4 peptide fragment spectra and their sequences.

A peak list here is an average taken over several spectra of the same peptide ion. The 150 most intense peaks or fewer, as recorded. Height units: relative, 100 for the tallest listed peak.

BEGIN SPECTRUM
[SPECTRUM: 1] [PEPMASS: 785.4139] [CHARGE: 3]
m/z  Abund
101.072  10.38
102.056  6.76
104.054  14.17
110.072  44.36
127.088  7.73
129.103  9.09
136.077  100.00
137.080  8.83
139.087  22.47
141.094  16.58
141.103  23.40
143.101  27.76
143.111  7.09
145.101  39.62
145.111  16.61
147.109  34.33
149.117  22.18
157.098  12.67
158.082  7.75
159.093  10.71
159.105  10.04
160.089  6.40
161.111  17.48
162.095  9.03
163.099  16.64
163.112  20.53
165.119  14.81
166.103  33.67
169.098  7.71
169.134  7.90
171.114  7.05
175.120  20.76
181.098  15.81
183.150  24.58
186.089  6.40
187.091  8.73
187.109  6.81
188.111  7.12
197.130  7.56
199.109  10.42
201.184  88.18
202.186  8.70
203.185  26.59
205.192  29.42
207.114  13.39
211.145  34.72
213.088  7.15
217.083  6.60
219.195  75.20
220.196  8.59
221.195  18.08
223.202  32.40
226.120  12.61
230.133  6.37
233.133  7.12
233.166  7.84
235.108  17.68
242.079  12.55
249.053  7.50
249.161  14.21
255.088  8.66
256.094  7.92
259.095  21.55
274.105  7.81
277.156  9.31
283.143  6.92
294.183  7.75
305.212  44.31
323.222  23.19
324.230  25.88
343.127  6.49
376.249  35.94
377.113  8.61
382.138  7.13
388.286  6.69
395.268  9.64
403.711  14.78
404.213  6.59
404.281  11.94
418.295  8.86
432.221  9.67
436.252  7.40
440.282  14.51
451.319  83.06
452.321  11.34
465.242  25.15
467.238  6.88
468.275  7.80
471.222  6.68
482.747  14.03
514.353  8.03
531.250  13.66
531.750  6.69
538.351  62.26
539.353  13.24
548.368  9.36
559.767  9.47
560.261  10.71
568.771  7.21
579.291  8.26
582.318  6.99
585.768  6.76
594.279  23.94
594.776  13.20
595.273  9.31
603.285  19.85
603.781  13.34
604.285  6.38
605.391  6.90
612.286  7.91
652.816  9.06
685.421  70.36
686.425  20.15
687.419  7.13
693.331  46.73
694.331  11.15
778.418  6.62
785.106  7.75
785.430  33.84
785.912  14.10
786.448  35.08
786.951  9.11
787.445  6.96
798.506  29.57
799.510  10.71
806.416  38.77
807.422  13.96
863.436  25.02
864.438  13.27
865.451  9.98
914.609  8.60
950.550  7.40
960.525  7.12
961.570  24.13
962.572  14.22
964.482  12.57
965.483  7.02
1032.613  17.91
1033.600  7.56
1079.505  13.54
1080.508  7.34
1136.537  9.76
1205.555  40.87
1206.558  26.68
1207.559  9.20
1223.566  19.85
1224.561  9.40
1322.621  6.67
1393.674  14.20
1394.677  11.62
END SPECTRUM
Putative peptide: (itraq8)-C(cam)GGNLGTDGSVAYLFSK(itraq8)
Certainty: confident
Other candidates: none close
Formula: C89[13C]14H164N26[15N]2O32S
Peak assignments: y_1 (451.319) | y_2 (538.351) | y_3 (685.421) | y_4 (798.506) | y_5 (961.570) | y_6 (1032.613) | b_1 (465.242) | b_3 (579.291) | b_4 (693.331) | b_5 (806.416) | b_6 (863.436) | b_7 (964.482) | b_8 (1079.505) | b_9 (1136.537) | b_10 (1223.566) | b_12 (1393.674) | b_10-H2O (1205.555) | a_5 (778.418) | int. GTD-H2O (256.094) | int. GTD (274.105) | Imm-Y (136.077) | whole tag (305.212) | Imm-Y isotope (137.080) | y_1 isotope (452.321) | y_2 isotope (539.353) | y_3 isotope (686.425) | y_3 2nd isotope (687.419) | b_4 isotope (694.331) | y_4 isotope (799.510) | b_5 isotope (807.422) | b_6 isotope (864.438) | b_6 2nd isotope (865.451) | y_5 isotope (962.572) | b_7 isotope (965.483) | y_6 isotope (1033.600) | b_8 isotope (1080.508) | b_10-H2O isotope (1206.558) | b_10-H2O 2nd isotope (1207.559) | b_10 isotope (1224.561) | b_12 isotope (1394.677)

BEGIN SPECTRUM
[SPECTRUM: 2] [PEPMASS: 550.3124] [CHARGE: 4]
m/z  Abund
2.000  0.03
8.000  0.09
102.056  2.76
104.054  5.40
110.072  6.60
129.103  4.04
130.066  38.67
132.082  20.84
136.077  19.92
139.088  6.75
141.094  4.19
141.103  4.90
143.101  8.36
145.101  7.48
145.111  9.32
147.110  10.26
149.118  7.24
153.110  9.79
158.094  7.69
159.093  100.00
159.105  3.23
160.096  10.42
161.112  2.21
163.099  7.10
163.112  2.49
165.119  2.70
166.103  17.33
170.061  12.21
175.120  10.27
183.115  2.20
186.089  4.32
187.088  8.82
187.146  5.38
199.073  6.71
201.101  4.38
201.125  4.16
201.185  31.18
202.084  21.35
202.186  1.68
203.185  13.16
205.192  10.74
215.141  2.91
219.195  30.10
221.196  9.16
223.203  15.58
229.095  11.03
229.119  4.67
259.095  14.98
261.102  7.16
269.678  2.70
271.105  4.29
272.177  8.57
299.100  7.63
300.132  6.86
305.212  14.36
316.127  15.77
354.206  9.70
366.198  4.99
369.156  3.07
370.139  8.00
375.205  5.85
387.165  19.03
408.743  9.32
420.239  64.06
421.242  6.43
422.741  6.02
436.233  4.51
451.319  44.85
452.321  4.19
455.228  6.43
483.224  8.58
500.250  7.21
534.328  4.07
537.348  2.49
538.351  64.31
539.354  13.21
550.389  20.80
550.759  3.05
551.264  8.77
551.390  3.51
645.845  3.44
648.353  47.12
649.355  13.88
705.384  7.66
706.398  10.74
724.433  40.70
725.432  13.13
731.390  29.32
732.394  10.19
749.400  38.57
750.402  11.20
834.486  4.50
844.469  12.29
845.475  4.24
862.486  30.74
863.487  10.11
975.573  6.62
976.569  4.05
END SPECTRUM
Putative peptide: (itraq8)-DIDTLISNNALWSK(itraq8)
Certainty: confident
Other candidates: none close
Formula: C84[13C]14H160N24[15N]2O30
Peak assignments: y_1 (451.319) | y_2 (538.351) | y_2++ (269.678) | y_3 (724.433) | b_1 (420.239) | b_3 (648.353) | b_4 (749.400) | b_5 (862.486) | b_6 (975.573) | y_3-NH3++ (354.206) | b_4-H2O (731.390) | b_5-H2O (844.469) | a_5 (834.486) | int. NA-CO (158.094) | int. IS-H2O (183.115) | int. NA (186.089) | int. TL-CO (187.146) | int. NN-CO (201.101) | int. IS (201.125) | int. SN (202.084) | int. TL (215.141) | int. NN (229.095) | int. ID (229.119) | int. NNA (300.132) | int. SNN (316.127) | int. SNNA (387.165) | Imm-W (159.093) | whole tag (305.212) | Imm-W isotope (160.096) | b_1 isotope (421.242) | y_1 isotope (452.321) | y_2 isotope (539.354) | b_3 isotope (649.355) | y_3 isotope (725.432) | b_4-H2O isotope (732.394) | b_4 isotope (750.402) | b_5-H2O isotope (845.475) | b_5 isotope (863.487) | b_6 isotope (976.569)

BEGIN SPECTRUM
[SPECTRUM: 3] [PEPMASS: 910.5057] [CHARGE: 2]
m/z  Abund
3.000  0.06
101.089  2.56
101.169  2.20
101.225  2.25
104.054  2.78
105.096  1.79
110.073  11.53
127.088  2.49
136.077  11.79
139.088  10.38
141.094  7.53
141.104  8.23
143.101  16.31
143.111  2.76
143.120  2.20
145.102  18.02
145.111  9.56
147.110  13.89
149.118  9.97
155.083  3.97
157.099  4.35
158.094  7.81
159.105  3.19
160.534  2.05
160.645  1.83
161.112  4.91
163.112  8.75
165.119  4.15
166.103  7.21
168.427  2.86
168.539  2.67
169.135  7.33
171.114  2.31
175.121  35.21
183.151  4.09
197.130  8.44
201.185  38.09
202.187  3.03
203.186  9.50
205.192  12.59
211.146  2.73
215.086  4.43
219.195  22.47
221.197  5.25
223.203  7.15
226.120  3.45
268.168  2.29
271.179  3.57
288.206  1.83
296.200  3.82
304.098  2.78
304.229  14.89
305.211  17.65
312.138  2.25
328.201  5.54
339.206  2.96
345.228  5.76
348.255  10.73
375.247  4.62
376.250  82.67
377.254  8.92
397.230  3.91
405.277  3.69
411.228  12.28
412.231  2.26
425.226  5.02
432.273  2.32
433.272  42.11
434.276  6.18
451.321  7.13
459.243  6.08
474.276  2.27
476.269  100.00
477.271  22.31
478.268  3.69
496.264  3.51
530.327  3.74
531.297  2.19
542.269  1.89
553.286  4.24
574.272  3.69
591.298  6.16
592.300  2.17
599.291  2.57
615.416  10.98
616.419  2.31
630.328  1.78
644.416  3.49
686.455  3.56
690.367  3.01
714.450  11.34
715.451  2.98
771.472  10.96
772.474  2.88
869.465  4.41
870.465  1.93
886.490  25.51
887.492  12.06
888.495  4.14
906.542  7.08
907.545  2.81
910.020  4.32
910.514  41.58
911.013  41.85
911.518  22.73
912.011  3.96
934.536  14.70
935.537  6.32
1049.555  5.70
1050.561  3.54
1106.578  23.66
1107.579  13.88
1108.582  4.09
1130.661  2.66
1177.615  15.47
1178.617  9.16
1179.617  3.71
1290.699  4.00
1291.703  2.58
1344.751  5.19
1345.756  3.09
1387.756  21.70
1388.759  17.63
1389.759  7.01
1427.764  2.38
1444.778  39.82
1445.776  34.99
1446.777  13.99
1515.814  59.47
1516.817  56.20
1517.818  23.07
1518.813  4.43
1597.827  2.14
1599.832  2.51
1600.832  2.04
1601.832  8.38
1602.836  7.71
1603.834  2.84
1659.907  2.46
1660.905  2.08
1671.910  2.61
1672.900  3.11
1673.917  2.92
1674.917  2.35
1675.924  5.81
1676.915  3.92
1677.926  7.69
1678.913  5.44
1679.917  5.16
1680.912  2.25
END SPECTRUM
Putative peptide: (itraq8)-AGPLAGYPVVDMGIR
Certainty: confident
Other candidates: none close
Formula: C75[13C]7H134N21[15N]O22S
Peak assignments: y_1 (175.121) | y_2 (288.206) | y_3 (345.228) | y_4 (476.269) | y_5 (591.298) | y_6 (690.367) | y_8 (886.490) | y_9 (1049.555) | y_10 (1106.578) | y_11 (1177.615) | y_12 (1290.699) | y_13 (1387.756) | y_14 (1444.778) | b_1 (376.250) | b_2 (433.272) | b_3 (530.327) | b_5 (714.450) | b_6 (771.472) | b_7 (934.536) | b_9 (1130.661) | b_11 (1344.751) | y_1-NH3 (158.094) | y_2-NH3 (271.179) | y_3-NH3 (328.201) | y_4-NH3 (459.243) | y_5-NH3 (574.272) | y_8-NH3 (869.465) | a_1 (348.255) | a_2 (405.277) | a_5 (686.455) | a_7 (906.542) | p++ (910.514) | int. GP-CO (127.088) | int. GI-CO (143.120) | int. GP (155.083) | int. PV-CO (169.135) | int. GI (171.114) | int. PL-CO (183.151) | int. PV (197.130) | int. PL (211.146) | int. GPL (268.168) | int. PVV (296.200) | int. DMG (304.098) | int. GPLA (339.206) | int. PVVD (411.228) | int. PVVDM (542.269) | int. PVVDMG (599.291) | Imm-M (104.054) | Imm-Y (136.077) | whole tag (305.211) | b_1 isotope (377.254) | int. PVVD isotope (412.231) | b_2 isotope (434.276) | y_4 isotope (477.271) | y_4 2nd isotope (478.268) | y_5 isotope (592.300) | b_5 isotope (715.451) | b_6 isotope (772.474) | y_8-NH3 isotope (870.465) | y_8 isotope (887.492) | y_8 2nd isotope (888.495) | a_7 isotope (907.545) | p++ isotope (911.013) | p++ 2nd isotope (911.518) | p++ 3rd isotope (912.011) | b_7 isotope (935.537) | y_9 isotope (1050.561) | y_10 isotope (1107.579) | y_10 2nd isotope (1108.582) | y_11 isotope (1178.617) | y_11 2nd isotope (1179.617) | y_12 isotope (1291.703) | b_11 isotope (1345.756) | y_13 isotope (1388.759) | y_13 2nd isotope (1389.759) | y_14 isotope (1445.776) | y_14 2nd isotope (1446.777)

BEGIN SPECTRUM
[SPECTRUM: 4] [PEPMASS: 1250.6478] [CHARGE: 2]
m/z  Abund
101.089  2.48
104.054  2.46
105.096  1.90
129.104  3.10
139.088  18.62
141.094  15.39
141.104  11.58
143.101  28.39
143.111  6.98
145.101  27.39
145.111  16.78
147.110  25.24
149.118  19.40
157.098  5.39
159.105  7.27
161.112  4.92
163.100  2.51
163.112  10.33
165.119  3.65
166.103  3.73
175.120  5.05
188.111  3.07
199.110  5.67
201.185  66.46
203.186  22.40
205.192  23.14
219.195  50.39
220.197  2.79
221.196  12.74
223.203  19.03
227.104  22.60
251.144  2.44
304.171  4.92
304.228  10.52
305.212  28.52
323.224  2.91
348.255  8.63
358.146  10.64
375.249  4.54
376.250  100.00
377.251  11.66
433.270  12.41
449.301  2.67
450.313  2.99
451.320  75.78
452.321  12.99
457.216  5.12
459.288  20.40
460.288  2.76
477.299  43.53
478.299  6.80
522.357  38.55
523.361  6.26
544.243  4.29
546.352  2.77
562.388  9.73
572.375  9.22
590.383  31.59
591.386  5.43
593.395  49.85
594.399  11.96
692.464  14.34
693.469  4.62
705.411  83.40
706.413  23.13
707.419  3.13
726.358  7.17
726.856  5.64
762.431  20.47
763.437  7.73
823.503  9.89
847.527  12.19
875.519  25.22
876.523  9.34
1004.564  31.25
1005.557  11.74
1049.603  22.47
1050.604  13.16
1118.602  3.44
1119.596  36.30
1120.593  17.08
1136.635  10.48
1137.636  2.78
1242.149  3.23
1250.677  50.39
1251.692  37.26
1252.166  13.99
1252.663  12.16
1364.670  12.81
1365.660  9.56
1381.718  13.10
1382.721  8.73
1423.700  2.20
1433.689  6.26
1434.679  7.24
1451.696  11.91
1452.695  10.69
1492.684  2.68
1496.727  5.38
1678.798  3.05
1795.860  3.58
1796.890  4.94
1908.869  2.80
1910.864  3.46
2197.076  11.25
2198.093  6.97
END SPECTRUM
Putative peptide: (itraq8)-ATIDGLEN(deam)MNSPEMVAAK(itraq8)
Certainty: confident
Other candidates: none close
Formula: C92[13C]14H178N26[15N]2O36S2
Peak assignments: y_1 (451.320) | y_2 (522.357) | y_3 (593.395) | y_4 (692.464) | y_5 (823.503) | y_7 (1049.603) | y_8 (1136.635) | y_10 (1381.718) | b_1 (376.250) | b_2 (477.299) | b_3 (590.383) | b_4 (705.411) | b_5 (762.431) | b_6 (875.519) | b_7 (1004.564) | b_8 (1119.596) | b_10 (1364.670) | b_11 (1451.696) | b_2-H2O (459.288) | b_3-H2O (572.375) | b_11-H2O (1433.689) | b_11-NH3 (1434.679) | a_1 (348.255) | a_2 (449.301) | a_3 (562.388) | a_6 (847.527) | a_11 (1423.700) | p-NH3++ (1242.149) | int. PE-CO (199.110) | int. PE (227.104) | int. PEM (358.146) | int. PEMV (457.216) | Imm-M (104.054) | whole tag (305.212) | b_1 isotope (377.251) | y_1 isotope (452.321) | b_2-H2O isotope (460.288) | b_2 isotope (478.299) | y_2 isotope (523.361) | b_3 isotope (591.386) | y_3 isotope (594.399) | y_4 isotope (693.469) | b_4 isotope (706.413) | b_4 2nd isotope (707.419) | b_5 isotope (763.437) | b_6 isotope (876.523) | b_7 isotope (1005.557) | y_7 isotope (1050.604) | b_8 isotope (1120.593) | y_8 isotope (1137.636) | b_10 isotope (1365.660) | y_10 isotope (1382.721) | b_11 isotope (1452.695)

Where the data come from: In terms of species, the sample is from Escherichia coli. Frag. method: HCD.